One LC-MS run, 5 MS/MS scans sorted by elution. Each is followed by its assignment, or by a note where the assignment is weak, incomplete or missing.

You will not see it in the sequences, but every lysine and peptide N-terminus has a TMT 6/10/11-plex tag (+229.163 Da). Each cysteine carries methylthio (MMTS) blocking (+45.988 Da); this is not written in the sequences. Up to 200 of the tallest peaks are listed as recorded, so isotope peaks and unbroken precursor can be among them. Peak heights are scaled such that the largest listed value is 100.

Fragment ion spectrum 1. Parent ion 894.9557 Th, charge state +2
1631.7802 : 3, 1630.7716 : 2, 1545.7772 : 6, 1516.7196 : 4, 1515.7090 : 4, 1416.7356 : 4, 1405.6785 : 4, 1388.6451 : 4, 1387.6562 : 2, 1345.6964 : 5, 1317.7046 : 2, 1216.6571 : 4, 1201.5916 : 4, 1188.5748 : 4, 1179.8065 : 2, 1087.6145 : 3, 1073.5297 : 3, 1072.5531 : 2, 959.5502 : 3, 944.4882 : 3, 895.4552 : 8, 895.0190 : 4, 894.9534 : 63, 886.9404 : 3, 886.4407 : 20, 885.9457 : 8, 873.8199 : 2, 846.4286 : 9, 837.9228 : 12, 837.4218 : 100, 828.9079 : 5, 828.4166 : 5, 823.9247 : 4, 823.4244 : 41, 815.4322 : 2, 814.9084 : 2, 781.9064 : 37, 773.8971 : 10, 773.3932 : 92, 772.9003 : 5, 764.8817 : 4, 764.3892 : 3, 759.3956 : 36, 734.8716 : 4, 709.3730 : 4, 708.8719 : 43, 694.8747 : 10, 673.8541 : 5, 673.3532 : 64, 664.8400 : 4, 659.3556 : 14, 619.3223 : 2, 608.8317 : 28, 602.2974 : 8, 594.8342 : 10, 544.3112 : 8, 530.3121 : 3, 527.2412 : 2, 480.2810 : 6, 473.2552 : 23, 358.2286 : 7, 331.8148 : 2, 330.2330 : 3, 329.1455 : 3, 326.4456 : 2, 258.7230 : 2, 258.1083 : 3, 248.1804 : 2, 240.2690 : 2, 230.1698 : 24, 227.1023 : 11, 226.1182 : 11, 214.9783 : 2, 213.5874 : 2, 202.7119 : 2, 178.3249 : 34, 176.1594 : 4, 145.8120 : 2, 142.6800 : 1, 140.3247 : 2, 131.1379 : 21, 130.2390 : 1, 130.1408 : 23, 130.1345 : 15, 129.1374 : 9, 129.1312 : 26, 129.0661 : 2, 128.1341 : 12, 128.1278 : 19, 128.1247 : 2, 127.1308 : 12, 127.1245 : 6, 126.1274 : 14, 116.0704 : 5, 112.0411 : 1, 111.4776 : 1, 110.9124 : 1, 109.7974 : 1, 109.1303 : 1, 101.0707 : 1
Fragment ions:
101.0707  imm. Q
116.0704  y1
126.1274  reporter ion
127.1245  reporter ion
127.1308  reporter ion
128.1247  reporter ion
128.1278  reporter ion
128.1341  reporter ion
129.1312  reporter ion
129.1374  reporter ion
130.1345  reporter ion
130.1408  reporter ion
131.1379  reporter ion
226.1182  y2-H2O
227.1023  y2-NH3
230.1698  whole tag
258.1083  int(QE)
329.1455  int(AEQ)
330.2330  a1
358.2286  b1
473.2552  b2
544.3112  b5++
602.2974  b3
608.8317  b6++
664.8400  b7-NH3++
673.3532  b7++
673.8541  b7++ isotope
708.8719  b8++
709.3730  b8++ isotope
764.3892  b9-H2O++
764.8817  b9-NH3++
773.3932  b9++
773.8971  b9++ isotope
828.4166  b10-H2O++
828.9079  b10-NH3++
837.4218  b10++
837.9228  b10++ isotope
885.9457  precursor-H2O++
886.4407  precursor-NH3++
886.9404  precursor-NH3++ isotope
894.9534  precursor++
895.4552  precursor++ isotope
959.5502  b4
1087.6145  b5
1216.6571  b6
1317.7046  a7
1345.6964  b7
1416.7356  b8
1545.7772  b9
Plausible peptides:
#1 QN[+0.9840]EKQEEAEQP (confidence 98%)
Precursor mass error: +1.4 ppm
Source protein: Protein preY, mitochondrial (Pyurf, Q9D1C3)
Protein's organism: Mus musculus
Residues whose order the peaks leave open: none

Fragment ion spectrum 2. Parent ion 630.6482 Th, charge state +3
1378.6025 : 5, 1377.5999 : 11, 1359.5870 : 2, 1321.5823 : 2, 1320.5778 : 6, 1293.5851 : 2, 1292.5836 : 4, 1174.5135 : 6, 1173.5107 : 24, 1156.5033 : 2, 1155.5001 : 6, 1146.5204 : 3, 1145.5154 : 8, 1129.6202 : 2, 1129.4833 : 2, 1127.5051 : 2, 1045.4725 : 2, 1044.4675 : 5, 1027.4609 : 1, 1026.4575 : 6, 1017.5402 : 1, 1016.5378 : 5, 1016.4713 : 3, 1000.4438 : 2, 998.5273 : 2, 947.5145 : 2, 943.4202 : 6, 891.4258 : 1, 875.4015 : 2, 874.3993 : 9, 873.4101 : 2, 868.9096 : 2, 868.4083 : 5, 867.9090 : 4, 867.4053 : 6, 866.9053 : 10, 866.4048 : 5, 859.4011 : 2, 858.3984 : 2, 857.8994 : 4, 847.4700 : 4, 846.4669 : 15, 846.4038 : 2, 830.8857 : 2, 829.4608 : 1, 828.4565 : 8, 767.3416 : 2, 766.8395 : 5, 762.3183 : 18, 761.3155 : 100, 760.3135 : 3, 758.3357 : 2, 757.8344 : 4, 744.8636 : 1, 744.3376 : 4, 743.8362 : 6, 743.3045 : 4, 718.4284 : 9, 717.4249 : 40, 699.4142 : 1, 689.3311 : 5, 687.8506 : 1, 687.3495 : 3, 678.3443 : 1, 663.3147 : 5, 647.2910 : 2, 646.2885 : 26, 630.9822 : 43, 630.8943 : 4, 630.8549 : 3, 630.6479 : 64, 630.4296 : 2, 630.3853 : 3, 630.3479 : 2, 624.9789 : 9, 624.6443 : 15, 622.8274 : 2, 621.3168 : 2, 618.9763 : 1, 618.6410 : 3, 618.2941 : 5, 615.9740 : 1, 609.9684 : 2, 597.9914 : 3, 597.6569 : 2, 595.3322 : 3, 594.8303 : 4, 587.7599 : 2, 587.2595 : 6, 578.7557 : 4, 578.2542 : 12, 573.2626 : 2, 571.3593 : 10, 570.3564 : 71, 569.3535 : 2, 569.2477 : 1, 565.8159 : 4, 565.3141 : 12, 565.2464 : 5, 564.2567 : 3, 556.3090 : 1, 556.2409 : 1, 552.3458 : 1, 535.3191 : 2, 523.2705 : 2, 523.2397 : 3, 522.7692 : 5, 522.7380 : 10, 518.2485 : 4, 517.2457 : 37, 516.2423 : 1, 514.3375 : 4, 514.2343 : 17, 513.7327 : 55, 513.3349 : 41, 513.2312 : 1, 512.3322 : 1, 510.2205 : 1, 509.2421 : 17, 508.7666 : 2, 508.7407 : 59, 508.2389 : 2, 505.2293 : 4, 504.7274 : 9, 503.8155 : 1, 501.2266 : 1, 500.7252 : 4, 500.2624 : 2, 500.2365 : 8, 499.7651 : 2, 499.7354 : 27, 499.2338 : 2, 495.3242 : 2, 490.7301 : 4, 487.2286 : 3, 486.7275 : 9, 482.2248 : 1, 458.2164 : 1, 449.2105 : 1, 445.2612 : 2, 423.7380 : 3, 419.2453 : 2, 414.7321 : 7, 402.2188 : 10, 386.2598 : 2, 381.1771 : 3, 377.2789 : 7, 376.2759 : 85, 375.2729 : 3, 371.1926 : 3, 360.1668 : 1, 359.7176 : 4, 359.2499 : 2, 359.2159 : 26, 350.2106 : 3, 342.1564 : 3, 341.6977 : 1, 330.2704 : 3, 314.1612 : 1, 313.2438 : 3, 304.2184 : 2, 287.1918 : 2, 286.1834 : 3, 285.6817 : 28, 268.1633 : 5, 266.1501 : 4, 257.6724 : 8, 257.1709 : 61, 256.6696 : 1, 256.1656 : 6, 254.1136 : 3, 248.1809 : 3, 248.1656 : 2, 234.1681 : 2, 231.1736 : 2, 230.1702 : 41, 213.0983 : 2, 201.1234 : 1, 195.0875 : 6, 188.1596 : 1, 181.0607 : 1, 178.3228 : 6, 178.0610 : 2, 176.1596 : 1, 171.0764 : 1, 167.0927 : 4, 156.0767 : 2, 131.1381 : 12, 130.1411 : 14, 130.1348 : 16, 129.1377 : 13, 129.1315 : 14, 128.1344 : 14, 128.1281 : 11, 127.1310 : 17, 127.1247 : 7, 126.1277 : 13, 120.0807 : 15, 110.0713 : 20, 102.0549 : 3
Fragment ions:
102.0549  imm. E
110.0713  imm. H
120.0807  imm. F
126.1277  reporter ion
127.1247  reporter ion
127.1310  reporter ion
128.1281  reporter ion
128.1344  reporter ion
129.1315  reporter ion
129.1377  reporter ion
130.1348  reporter ion
130.1411  reporter ion
131.1381  reporter ion
167.0927  int(GH-CO)
171.0764  int(S[-18.0106]T)
195.0875  int(GH)
230.1702  whole tag
231.1736  whole tag isotope
257.1709  y2++
257.6724  y2++ isotope
285.6817  y3++
286.1834  y3++ isotope
287.1918  b1
342.1564  int(FGH)
359.2159  y4++
359.2499  y1-NH3
359.7176  y4++ isotope
376.2759  y1
377.2789  y1 isotope
402.2188  b2
414.7321  y5-H2O++
423.7380  y5++
495.3242  y2-H2O
499.2338  b3-H2O
499.7651  y7-H2O++
500.2624  y7-H2O++ isotope
508.7666  y7++
513.3349  y2
514.3375  y2 isotope
517.2457  b3
518.2485  b3 isotope
552.3458  y3-H2O
556.3090  y8-H2O++
565.3141  y8++
565.8159  y8++ isotope
570.3564  y3
571.3593  y3 isotope
618.2941  a4
622.8274  y9++
624.6443  precursor-H2O+++
624.9789  precursor-H2O+++ isotope
630.6479  precursor+++
630.9822  precursor+++ isotope
646.2885  b4
647.2910  b4 isotope
678.3443  y10-H2O++
687.3495  y10++
687.8506  y10++ isotope
699.4142  y4-H2O
717.4249  y4
718.4284  y4 isotope
743.3045  b5-H2O
744.8636  y11++
757.8344  b12++
758.3357  b12++ isotope
761.3155  b5
762.3183  b5 isotope
828.4565  y5-H2O
829.4608  y5-H2O isotope
846.4038  a6
846.4669  y5
847.4700  y5 isotope
874.3993  b6
875.4015  b6 isotope
943.4202  b7
947.5145  y6
998.5273  y7-H2O
1016.4713  a8
1016.5378  y7
1017.5402  y7 isotope
1026.4575  b8-H2O
1027.4609  b8-H2O isotope
1044.4675  b8
1045.4725  b8 isotope
1129.6202  y8
1145.5154  a9
1146.5204  a9 isotope
1155.5001  b9-H2O
1156.5033  b9-H2O isotope
1173.5107  b9
1174.5135  b9 isotope
1292.5836  a10
1293.5851  a10 isotope
1320.5778  b10
1321.5823  b10 isotope
1359.5870  b11-H2O
1377.5999  b11
1378.6025  b11 isotope
Plausible peptides:
#1 GDDEDIS[-18.0106]TEFGHK (confidence 90%)
Precursor mass error: +1.0 ppm
Source protein: Histidine-rich calcium-binding protein (Hrc, Q9WVE4)
Protein's organism: Mus musculus
Residues whose order the peaks leave open: none

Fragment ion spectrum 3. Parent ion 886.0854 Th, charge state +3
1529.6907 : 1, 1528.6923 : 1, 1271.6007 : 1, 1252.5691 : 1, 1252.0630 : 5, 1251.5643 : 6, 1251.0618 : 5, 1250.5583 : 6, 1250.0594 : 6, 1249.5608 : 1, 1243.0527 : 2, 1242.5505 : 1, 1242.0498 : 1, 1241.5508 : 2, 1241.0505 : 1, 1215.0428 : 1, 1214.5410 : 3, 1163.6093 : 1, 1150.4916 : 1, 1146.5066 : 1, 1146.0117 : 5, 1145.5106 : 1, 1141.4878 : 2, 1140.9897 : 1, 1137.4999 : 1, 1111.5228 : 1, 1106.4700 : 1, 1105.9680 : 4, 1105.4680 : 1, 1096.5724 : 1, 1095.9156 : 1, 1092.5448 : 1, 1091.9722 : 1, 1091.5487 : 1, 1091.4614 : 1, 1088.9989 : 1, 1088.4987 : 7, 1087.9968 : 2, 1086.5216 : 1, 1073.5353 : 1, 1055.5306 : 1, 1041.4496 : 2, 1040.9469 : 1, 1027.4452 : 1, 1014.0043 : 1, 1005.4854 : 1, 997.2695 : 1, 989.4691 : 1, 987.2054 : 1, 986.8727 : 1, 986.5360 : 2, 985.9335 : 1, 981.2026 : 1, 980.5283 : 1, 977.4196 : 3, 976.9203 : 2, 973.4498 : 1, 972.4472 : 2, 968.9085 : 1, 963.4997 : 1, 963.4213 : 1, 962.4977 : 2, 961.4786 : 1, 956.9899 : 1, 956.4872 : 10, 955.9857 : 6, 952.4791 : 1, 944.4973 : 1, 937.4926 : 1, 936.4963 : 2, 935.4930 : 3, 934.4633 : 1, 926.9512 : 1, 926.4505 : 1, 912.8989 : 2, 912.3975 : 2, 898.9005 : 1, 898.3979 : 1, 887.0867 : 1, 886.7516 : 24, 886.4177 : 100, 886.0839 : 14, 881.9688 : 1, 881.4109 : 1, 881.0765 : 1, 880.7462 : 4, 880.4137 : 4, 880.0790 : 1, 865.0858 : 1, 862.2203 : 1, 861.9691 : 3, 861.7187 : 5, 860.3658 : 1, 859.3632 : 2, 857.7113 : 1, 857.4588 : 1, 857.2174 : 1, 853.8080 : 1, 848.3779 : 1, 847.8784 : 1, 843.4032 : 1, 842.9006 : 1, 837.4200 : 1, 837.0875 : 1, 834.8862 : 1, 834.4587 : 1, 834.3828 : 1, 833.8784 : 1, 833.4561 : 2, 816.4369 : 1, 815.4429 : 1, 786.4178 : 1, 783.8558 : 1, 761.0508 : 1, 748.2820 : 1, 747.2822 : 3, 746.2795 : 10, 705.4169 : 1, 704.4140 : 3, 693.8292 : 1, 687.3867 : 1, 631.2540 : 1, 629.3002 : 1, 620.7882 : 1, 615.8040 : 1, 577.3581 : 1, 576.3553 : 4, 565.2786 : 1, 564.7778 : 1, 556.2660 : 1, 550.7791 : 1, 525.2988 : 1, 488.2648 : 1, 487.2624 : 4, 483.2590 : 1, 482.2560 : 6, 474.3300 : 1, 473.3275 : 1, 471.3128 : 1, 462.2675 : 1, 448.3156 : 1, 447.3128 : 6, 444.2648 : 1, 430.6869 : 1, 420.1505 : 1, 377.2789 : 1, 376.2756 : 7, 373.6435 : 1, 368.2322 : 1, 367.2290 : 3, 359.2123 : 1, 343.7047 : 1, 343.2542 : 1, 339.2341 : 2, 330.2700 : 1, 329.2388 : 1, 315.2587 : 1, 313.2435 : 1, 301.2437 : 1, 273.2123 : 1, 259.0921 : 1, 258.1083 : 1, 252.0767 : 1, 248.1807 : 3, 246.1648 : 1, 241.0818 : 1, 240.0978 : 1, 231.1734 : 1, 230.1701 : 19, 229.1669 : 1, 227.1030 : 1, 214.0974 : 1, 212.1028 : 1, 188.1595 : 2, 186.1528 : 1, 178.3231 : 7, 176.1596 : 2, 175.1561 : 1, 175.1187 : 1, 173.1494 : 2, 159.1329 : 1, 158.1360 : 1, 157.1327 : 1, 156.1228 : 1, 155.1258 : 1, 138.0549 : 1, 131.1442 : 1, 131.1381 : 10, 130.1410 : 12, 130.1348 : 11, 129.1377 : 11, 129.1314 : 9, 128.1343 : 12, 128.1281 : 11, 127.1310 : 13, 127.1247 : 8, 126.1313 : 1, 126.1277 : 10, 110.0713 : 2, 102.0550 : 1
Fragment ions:
102.0550  imm. E
110.0713  imm. H
126.1277  reporter ion
126.1313  reporter ion
127.1247  reporter ion
127.1310  reporter ion
128.1281  reporter ion
128.1343  reporter ion
129.1314  reporter ion
129.1377  reporter ion
130.1348  reporter ion
130.1410  reporter ion
131.1381  reporter ion
131.1442  reporter ion
230.1701  whole tag
231.1734  whole tag isotope
339.2341  a1
367.2290  b1
368.2322  b1 isotope
373.6435  b4++
376.2756  y1
377.2789  y1 isotope
447.3128  y2
448.3156  y2 isotope
482.2560  b2
483.2590  b2 isotope
556.2660  b7-NH3++
564.7778  b7++
565.2786  b7++ isotope
576.3553  y3
577.3581  y3 isotope
620.7882  b8-NH3++
629.3002  b8++
631.2540  b3
746.2795  b4
747.2822  b4 isotope
748.2820  b4 2nd isotope
842.9006  y11++
843.4032  y11++ isotope
859.3632  b5
860.3658  b5 isotope
880.0790  precursor-H2O+++
880.4137  precursor-NH3+++
880.7462  precursor-NH3+++ isotope
881.0765  precursor-NH3+++ 2nd isotope
881.4109  precursor-NH3+++ 3rd isotope
886.0839  precursor+++
955.9857  y13++
956.4872  y13++ isotope
956.9899  y13++ 2nd isotope
961.4786  y6-H2O
972.4472  b6
973.4498  b6 isotope
1040.9469  b14++
1041.4496  b14++ isotope
1087.9968  y15++
1105.4680  b15++
1111.5228  b7-NH3
1140.9897  b16++
1141.4878  b16++ isotope
1145.5106  y16++
1271.6007  y8
1528.6923  y10
1529.6907  y10 isotope
Plausible peptides:
#1 HDCDLLREQYEE[+14.0157]EMEAK (confidence 40%)
#2 HDCDLLREQYEEE[+14.0157]MEAK (confidence 40%)
#3 HDCDLLREQYE[+14.0157]EEMEAK (confidence 10%)
#4 anything else (confidence 10%)
Source protein: Myosin-6 (Myh6, Q02566)
Protein's organism: Mus musculus

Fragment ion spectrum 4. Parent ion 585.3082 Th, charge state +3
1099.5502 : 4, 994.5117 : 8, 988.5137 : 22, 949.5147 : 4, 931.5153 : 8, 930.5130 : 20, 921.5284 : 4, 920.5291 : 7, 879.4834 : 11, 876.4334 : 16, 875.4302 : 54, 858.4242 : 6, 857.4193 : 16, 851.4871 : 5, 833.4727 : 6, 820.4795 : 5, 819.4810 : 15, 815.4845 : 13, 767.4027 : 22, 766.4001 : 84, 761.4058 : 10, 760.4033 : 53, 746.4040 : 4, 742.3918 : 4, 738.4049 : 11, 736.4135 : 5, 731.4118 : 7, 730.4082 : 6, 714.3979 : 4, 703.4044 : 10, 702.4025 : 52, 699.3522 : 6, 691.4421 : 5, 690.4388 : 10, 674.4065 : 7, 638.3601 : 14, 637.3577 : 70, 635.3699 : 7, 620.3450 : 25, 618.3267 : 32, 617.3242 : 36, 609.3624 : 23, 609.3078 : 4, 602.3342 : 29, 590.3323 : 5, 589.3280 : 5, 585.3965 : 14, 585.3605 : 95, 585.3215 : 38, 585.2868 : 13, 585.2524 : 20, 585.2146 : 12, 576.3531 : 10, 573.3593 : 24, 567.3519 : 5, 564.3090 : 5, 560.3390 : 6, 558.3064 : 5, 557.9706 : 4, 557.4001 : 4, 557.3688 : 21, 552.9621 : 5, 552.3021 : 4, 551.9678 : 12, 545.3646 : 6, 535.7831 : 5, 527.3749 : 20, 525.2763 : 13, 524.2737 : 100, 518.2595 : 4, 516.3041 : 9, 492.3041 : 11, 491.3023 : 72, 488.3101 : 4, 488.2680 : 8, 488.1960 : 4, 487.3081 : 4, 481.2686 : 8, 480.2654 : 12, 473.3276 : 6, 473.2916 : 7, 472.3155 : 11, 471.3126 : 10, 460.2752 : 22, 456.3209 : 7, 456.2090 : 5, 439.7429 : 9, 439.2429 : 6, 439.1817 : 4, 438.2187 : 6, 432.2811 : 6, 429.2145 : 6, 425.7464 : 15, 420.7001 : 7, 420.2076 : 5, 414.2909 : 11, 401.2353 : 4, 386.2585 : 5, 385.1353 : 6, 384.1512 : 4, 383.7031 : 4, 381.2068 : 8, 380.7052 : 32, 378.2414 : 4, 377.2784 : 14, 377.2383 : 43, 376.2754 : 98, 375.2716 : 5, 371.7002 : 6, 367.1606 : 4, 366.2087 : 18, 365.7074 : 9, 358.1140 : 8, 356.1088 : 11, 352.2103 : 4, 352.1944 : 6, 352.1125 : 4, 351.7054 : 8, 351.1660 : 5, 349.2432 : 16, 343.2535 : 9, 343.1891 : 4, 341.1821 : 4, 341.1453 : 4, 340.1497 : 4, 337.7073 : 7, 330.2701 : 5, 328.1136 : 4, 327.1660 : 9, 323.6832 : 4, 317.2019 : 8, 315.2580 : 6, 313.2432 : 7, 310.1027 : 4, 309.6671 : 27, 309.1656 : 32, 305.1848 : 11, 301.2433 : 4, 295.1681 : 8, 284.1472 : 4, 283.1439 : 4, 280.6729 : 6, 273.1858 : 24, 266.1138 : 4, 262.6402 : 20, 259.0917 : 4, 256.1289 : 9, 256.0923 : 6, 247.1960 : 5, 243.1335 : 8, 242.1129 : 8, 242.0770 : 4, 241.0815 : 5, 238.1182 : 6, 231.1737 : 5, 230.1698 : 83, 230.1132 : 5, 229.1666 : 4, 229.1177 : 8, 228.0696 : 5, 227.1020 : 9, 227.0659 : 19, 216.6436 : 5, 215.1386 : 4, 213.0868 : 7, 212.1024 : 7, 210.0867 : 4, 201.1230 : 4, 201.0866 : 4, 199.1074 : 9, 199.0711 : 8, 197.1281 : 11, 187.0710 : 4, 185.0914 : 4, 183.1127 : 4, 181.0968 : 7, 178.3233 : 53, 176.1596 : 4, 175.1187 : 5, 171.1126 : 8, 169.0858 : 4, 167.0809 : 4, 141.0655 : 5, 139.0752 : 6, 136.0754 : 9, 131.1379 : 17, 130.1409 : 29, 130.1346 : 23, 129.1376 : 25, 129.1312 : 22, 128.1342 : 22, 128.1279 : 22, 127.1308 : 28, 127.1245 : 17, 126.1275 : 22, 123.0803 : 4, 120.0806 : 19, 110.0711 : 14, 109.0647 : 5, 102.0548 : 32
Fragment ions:
102.0548  imm. E
120.0806  imm. F
126.1275  reporter ion
127.1245  reporter ion
127.1308  reporter ion
128.1279  reporter ion
128.1342  reporter ion
129.1312  reporter ion
129.1376  reporter ion
130.1346  reporter ion
130.1409  reporter ion
131.1379  reporter ion
230.1698  whole tag
231.1737  whole tag isotope
310.1027  int(TEN[-17.0265]-H2O)
328.1136  int(TEN[-17.0265])
343.1891  y4-H2O++
349.2432  a1
352.1944  y4++
371.7002  y5-H2O++
376.2754  y1
377.2383  b1
377.2784  y1 isotope
378.2414  b1 isotope
380.7052  y5++
381.2068  y5++ isotope
385.1353  int(GTEN[-17.0265])
429.2145  y6-H2O++
438.2187  y6++
460.2752  b2-CH4SO
473.2916  y2
524.2737  b2
525.2763  b2 isotope
573.3593  b3-CH4SO
602.3342  y3
609.3624  a3
637.3577  b3
638.3601  b3 isotope
702.4025  b4-CH4SO
703.4044  b4-CH4SO isotope
738.4049  a4
742.3918  y5-H2O
760.4033  y5
761.4058  y5 isotope
766.4001  b4
767.4027  b4 isotope
815.4845  b5-CH4SO
851.4871  a5
857.4193  y6-H2O
858.4242  y6-H2O isotope
875.4302  y6
876.4334  y6 isotope
879.4834  b5
930.5130  b6-CH4SO
931.5153  b6-CH4SO isotope
988.5137  y7
994.5117  b6
1099.5502  y8-H2O
Plausible peptides:
#1 FM[+15.9949]IELDGTEN[-17.0265]K (confidence 75%)
#2 anything else (confidence 25%)

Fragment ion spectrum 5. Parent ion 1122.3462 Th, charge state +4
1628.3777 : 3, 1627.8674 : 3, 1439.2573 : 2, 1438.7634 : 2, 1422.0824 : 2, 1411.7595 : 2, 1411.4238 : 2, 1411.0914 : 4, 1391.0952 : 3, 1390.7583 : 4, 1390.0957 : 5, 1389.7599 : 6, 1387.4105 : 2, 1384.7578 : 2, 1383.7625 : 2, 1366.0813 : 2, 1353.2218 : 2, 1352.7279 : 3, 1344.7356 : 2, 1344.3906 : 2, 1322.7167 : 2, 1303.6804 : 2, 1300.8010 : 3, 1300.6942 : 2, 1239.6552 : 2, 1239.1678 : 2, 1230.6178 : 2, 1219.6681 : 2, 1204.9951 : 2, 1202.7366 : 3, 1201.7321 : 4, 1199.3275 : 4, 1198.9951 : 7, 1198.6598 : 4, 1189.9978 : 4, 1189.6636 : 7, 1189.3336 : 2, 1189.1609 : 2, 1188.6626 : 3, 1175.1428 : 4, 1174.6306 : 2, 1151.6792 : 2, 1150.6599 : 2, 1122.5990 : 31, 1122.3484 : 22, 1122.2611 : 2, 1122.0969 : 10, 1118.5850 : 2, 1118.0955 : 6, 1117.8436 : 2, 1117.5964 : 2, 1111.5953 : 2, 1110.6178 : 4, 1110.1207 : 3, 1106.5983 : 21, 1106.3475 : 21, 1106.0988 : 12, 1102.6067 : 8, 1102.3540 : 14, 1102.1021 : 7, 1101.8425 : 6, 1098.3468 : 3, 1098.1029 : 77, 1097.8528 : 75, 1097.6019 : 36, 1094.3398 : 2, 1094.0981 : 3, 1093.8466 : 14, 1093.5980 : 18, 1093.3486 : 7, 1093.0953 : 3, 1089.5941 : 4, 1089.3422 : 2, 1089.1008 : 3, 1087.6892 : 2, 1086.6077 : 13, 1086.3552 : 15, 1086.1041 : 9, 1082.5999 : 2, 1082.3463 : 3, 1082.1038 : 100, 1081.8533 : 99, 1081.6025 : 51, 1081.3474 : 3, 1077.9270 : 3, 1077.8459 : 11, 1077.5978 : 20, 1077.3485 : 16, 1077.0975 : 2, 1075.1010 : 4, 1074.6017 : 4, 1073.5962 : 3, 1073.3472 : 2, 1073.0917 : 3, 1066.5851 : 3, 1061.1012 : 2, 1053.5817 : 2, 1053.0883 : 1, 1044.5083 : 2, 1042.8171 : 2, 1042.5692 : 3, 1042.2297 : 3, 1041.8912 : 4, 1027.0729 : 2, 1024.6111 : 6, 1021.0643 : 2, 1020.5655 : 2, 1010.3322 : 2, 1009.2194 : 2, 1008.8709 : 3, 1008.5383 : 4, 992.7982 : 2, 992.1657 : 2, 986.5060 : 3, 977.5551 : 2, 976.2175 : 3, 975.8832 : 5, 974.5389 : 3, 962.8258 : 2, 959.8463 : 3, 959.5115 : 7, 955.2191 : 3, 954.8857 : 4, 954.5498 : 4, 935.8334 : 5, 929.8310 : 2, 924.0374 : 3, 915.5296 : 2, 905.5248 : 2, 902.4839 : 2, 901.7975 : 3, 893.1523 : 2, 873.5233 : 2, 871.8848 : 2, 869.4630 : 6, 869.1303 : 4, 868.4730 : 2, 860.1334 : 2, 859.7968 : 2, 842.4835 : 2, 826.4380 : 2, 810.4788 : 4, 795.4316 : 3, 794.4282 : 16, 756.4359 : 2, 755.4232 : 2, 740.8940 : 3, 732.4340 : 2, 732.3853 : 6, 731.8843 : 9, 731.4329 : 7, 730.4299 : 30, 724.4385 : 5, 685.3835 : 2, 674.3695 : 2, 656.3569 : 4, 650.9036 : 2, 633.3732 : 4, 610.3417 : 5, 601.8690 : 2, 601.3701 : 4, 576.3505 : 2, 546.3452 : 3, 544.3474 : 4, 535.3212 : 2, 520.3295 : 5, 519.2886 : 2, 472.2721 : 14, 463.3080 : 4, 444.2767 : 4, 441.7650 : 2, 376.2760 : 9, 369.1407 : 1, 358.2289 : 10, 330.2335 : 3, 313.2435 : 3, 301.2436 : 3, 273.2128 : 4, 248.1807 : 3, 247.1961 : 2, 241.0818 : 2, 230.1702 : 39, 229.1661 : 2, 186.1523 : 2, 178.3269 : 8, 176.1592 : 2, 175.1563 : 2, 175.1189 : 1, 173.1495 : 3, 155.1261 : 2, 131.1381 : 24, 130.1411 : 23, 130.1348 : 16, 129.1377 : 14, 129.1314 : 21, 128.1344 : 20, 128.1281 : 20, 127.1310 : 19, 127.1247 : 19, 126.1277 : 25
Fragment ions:
126.1277  reporter ion
127.1247  reporter ion
127.1310  reporter ion
128.1281  reporter ion
128.1344  reporter ion
129.1314  reporter ion
129.1377  reporter ion
130.1348  reporter ion
130.1411  reporter ion
131.1381  reporter ion
230.1702  whole tag
330.2335  a1
358.2289  b1
376.2760  y1
444.2767  a2
463.3080  y2
472.2721  b2
519.2886  b8++
544.3474  y6-CH4SO++
546.3452  y3-CH4SO
576.3505  y6++
601.3701  y7-CH4SO++
601.8690  y7-CH4SO++ isotope
610.3417  y3
633.3732  y7++
656.3569  b4
674.3695  b11-H3PO4++
724.4385  y9-CH4SO++
730.4299  y5-CH4SO
731.4329  y5-CH4SO isotope
731.8843  b12-H3PO4++
732.3853  b12-H3PO4++ isotope
732.4340  y5-CH4SO 2nd isotope
756.4359  y9++
794.4282  y5
795.4316  y5 isotope
810.4788  y11-CH4SO++
842.4835  y11++
901.7975  b20+++
974.5389  b14-H3PO4++
975.8832  y20+++
976.2175  y20+++ isotope
992.1657  b23+++
1020.5655  y14++
1021.0643  y14++ isotope
1074.6017  b16-H3PO4++
1075.1010  b16-H3PO4++ isotope
1087.6892  y6-CH4SO
1097.6019  precursor-H3PO4++++
1097.8528  precursor-H3PO4++++ isotope
1098.1029  precursor-H3PO4++++ 2nd isotope
1098.3468  precursor-H3PO4++++ 3rd isotope
1106.0988  precursor-CH4SO++++
1106.3475  precursor-CH4SO++++ isotope
1106.5983  precursor-CH4SO++++ 2nd isotope
1110.1207  b17-H3PO4++
1110.6178  b17-H3PO4++ isotope
1111.5953  y16-H2O++
1117.5964  precursor-H2O++++
1117.8436  precursor-NH3++++
1118.0955  precursor-NH3++++ isotope
1122.0969  precursor++++
1122.3484  precursor++++ isotope
1122.5990  precursor++++ 2nd isotope
1150.6599  b9
1151.6792  y6
1174.6306  b18-H3PO4++
1201.7321  y7-CH4SO
1202.7366  y7-CH4SO isotope
1219.6681  b10-H3PO4
1239.1678  b19-H3PO4++
1300.8010  y8-CH4SO
1352.7279  b21-H3PO4++
1353.2218  b21-H3PO4++ isotope
1438.7634  b23-H3PO4++
1439.2573  b23-H3PO4++ isotope
Plausible peptides:
#1 QNPSPGARLS[+79.9663]QDKQSLAEEQVTAFVNKPSM[+15.9949]SK as its M+1 isotope (confidence 85%)
#2 QNPSPGARLS[+79.9663]QDKQSLAEEQ[+0.9840]VTAFVNKPSM[+15.9949]SK (confidence 5%)
Source protein: Junctophilin-1 (Jph1, Q9ET80)
Protein's organism: Mus musculus
Residues whose order the peaks leave open: P3-S4, P5-R8, S10-D12, K13-E18, E19-Q20, T22-A23, F24-V25, P28-S29

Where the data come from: The sample is from Mus musculus. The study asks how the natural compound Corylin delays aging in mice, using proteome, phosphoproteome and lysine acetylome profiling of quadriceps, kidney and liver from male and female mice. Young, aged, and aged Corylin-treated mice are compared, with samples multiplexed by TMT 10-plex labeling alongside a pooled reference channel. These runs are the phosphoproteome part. Sample details: strain: C57BL/6J; material: quadriceps muscle; extract: TiO2 phosphopeptide enrichment (acetyl-lysine flow-through); sex: male; mixed groups: young, aged, aged + Corylin, pooled reference. Digestion was done with trypsin. Analysis was carried out on Orbitrap Fusion Lumos.